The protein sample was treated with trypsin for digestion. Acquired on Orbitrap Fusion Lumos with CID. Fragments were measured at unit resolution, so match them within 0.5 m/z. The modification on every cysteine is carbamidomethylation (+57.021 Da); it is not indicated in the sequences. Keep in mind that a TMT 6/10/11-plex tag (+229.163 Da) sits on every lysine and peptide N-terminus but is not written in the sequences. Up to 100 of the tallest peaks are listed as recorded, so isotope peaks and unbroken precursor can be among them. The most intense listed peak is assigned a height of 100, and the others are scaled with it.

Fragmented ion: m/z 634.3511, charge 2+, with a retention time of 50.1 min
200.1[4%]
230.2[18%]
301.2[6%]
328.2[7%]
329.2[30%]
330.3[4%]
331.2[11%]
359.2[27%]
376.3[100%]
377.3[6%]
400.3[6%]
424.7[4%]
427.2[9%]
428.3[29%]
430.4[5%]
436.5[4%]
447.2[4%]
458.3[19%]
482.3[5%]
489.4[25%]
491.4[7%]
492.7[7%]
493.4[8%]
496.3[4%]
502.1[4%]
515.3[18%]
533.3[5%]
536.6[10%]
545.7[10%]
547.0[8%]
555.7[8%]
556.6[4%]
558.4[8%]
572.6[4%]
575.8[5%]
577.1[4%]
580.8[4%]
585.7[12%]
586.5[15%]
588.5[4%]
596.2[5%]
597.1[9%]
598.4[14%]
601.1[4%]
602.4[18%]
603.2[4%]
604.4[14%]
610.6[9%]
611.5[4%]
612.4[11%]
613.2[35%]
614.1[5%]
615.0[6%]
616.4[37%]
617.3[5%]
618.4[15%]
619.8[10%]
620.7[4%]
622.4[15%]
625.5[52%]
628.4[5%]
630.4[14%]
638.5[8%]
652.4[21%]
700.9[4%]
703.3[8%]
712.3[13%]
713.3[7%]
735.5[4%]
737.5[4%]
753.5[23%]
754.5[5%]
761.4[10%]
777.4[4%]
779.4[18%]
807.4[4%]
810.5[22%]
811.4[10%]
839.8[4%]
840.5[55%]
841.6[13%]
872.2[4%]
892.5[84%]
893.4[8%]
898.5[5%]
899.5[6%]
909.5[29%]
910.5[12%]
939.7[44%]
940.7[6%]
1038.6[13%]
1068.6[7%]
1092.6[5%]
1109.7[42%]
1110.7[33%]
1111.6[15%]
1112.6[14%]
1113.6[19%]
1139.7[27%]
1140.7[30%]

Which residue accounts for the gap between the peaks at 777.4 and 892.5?
Observed difference: 115.1. Matching residue: aspartate (D). Residue mass: 115.0.

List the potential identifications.
EVGDFDK [secure, 99%]

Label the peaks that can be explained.
m/z 376.3: y1
m/z 491.4: y2
m/z 638.5: y3
m/z 753.5: y4
m/z 810.5: y5
m/z 909.5: y6
m/z 359.2: b1
m/z 458.3: b2
m/z 515.3: b3
m/z 630.4: b4
m/z 777.4: b5
m/z 892.5: b6
m/z 612.4: b4-H2O
m/z 331.2: a1
m/z 430.4: a2
m/z 602.4: a4
m/z 625.5: precursor-H2O 2+
m/z 754.5: y4 isotope
m/z 811.4: y5 isotope
m/z 893.4: b6 isotope
m/z 910.5: y6 isotope

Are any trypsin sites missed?
No site was missed.

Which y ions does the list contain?
y1, y2, y3, y4, y5 and y6.